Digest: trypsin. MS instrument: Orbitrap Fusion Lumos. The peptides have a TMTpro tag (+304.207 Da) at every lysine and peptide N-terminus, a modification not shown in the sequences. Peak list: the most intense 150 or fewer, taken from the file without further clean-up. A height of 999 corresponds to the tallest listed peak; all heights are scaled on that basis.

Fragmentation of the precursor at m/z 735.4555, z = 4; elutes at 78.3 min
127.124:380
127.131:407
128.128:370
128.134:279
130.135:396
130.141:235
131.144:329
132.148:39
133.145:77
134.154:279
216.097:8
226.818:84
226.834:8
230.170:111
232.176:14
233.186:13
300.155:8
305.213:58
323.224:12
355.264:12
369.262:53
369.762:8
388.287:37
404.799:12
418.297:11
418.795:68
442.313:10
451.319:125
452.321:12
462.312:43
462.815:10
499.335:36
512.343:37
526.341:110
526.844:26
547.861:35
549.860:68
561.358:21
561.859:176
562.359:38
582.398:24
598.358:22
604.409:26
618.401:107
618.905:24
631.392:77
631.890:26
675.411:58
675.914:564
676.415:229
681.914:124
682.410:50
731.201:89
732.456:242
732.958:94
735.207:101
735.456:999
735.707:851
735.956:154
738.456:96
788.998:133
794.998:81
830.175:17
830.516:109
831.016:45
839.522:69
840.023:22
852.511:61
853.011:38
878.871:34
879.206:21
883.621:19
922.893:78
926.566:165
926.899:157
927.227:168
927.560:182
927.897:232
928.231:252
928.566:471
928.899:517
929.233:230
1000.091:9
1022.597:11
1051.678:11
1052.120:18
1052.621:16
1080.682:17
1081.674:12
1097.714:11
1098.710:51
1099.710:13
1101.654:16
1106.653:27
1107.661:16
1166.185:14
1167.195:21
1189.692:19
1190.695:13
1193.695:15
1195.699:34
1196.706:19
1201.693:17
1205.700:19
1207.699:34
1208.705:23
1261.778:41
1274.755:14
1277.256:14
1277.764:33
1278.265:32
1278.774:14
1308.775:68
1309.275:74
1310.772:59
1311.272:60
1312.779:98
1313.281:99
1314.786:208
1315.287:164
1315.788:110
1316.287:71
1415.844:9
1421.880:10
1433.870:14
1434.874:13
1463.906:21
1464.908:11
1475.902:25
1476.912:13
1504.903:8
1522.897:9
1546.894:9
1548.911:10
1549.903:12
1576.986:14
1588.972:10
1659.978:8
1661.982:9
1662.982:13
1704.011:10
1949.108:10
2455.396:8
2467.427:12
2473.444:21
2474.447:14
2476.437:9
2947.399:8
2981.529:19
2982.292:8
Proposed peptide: KVSQALDILTYTNKK
Confidence: 99%
PTMs: only the fixed ones
Molecular formula: C109[13C]28H232N24[15N]8O36
Calculated mass: 2937.8009 Da
Precursor mass error: -2.7 ppm
Cleavages seen: 14 of 14
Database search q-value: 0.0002
Order taken from the database: none
Fragment ions: precursor++++ = 735.456, precursor++++ isotope = 735.707, b7++ = 675.914, reporter ion = 127.131, reporter ion = 130.135, reporter ion = 127.124, reporter ion = 128.128, reporter ion = 131.144, reporter ion = 128.134, reporter ion = 134.154, b8++ = 732.456, reporter ion = 130.141, b7++ isotope = 676.415, b5++ = 561.859, precursor++++ 2nd isotope = 735.956, b9++ = 788.998, y1 = 451.319, y6++ = 681.914, b4++ = 526.341, b10-H2O++ = 830.516, b6++ = 618.401, y7++ = 738.456, b8++ isotope = 732.958, precursor-NH3++++ = 731.201, y8++ = 794.998, y5++ = 631.392, reporter ion = 133.145, b10++ = 839.522, y4++ = 549.860, b2++ = 418.795, y9++ = 852.511, tag ion = 305.213, b1++ = 369.262, y4 = 1098.710, y6++ isotope = 682.410, b10-H2O++ isotope = 831.016, b3++ = 462.312, y5 = 1261.778, reporter ion = 132.148, b5++ isotope = 562.359, y9++ isotope = 853.011, y3++ = 499.335, y5++ isotope = 631.890, b4++ isotope = 526.844, y7 = 1475.902, b6++ isotope = 618.905, b10++ isotope = 840.023, b8 = 1463.906, y2 = 883.621, y13++ = 1052.120, b14+++ = 830.175, y13++ isotope = 1052.621, y14++ = 1101.654, b9 = 1576.986, y4 isotope = 1099.710, y7 isotope = 1476.912, y1 isotope = 452.321, b8 isotope = 1464.908, b4 = 1051.678, y2++ = 442.313, b3++ isotope = 462.815, y9 = 1704.011, y12-NH3++ = 1000.091, b1++ isotope = 369.762, SQ internal = 216.097, ALD internal = 300.155